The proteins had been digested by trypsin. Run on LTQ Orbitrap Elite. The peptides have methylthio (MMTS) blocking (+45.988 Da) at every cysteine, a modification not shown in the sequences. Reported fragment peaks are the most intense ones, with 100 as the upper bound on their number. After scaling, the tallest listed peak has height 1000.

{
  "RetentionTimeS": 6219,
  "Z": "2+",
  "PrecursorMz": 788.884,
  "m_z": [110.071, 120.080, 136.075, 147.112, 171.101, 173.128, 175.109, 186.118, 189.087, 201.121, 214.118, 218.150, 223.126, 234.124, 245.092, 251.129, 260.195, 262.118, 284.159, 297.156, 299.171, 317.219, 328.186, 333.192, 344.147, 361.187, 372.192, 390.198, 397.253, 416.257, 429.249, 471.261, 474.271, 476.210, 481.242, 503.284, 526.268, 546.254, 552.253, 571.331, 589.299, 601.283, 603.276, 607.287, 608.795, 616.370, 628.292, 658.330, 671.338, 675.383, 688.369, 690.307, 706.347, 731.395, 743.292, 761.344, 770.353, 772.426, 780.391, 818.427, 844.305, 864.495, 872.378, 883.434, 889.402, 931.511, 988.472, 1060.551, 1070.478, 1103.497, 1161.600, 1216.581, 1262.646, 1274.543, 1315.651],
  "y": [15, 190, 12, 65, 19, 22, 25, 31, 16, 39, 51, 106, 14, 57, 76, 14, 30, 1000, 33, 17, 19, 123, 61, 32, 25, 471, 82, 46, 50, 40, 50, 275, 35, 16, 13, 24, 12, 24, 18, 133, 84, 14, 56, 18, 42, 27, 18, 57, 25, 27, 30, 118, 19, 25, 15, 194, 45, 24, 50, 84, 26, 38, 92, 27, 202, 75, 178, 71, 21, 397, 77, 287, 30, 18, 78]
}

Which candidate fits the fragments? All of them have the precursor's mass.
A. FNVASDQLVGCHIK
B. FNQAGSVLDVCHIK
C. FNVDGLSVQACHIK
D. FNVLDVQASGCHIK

Answer: D
Compare the matched b and y ions: 11 for A, 7 for B, 11 for C and 20 for D.

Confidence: firm
Matched peaks:
ion	m/z
immonium H	110.071
immonium F	120.080
y1	147.112
internal NV	214.118
a2	234.124
b2-NH3	245.092
y2	260.195
b2	262.118
internal VQA	299.171
internal VLD	328.186
a3	333.192
b3	361.187
y3	397.253
b4	474.271
y4	546.254
y10++	552.253
b5	589.299
y5	603.276
y11++	608.795
y12++	658.330
b6-NH3	671.338
b6	688.369
y6	690.307
y13-H2O++	706.347
y7	761.344
y8-NH3	872.378
y8	889.402
y9	988.472
y10	1103.497
y11	1216.581
y12	1315.651